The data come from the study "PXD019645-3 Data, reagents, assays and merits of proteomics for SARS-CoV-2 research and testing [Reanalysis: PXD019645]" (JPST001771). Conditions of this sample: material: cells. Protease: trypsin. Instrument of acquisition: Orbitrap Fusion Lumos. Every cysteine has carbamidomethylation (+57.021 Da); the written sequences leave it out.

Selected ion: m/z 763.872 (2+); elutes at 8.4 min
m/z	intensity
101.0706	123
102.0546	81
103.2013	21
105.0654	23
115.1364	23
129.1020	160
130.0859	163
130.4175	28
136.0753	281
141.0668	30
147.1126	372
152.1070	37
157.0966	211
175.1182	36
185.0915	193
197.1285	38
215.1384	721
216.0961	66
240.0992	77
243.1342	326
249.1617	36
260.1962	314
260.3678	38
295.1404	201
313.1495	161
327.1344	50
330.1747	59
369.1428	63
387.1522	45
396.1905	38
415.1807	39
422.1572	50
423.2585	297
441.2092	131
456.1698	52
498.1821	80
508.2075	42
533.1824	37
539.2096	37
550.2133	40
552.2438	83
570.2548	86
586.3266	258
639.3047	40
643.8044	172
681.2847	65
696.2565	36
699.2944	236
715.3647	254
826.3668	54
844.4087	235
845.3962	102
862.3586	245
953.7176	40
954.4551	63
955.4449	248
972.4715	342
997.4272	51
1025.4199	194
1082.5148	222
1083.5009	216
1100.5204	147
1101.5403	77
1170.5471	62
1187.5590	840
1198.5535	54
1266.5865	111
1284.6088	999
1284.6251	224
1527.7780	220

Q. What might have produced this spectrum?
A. LEPSQQEEYYLK
Certainty: 99%

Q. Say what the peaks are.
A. 147.1126 = y1, 260.1962 = y2, 423.2585 = y3, 586.3266 = y4, 715.3647 = y5, 844.4087 = y6, 972.4715 = y7, 1100.5204 = y8, 1187.5590 = y9, 1284.6088 = y10, 243.1342 = b2, 129.1020 = y1-H2O, 130.0859 = y1-NH3, 954.4551 = y7-H2O, 955.4449 = y7-NH3, 1082.5148 = y8-H2O, 1083.5009 = y8-NH3, 1266.5865 = y10-H2O, 215.1384 = a2, 157.0966 = int. PS-CO, 185.0915 = int. PS, 216.0961 = int. SQ, 295.1404 = int. PSQ-H2O, 313.1495 = int. PSQ, 327.1344 = int. YY, 369.1428 = int. QEE-H2O, 387.1522 = int. QEE, 422.1572 = int. EEY, 441.2092 = int. PSQQ, 550.2133 = int. QEEY, 570.2548 = int. PSQQE, 699.2944 = int. PSQQEE, 101.0706 = Imm-Q, 102.0546 = Imm-E, 136.0753 = Imm-Y

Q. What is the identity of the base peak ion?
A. The peak at m/z 1284.6088 comes from y10, that is, the last 10 residues (PSQQEEYYLK), charge 1+.

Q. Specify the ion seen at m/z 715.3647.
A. At m/z 715.3647 the ion is y5, which denotes the last 5 residues (EYYLK), charge 1+.

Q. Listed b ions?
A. b2.

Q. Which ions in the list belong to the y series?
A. y1, y2, y3, y4, y5, y6, y7, y8, y9 and y10.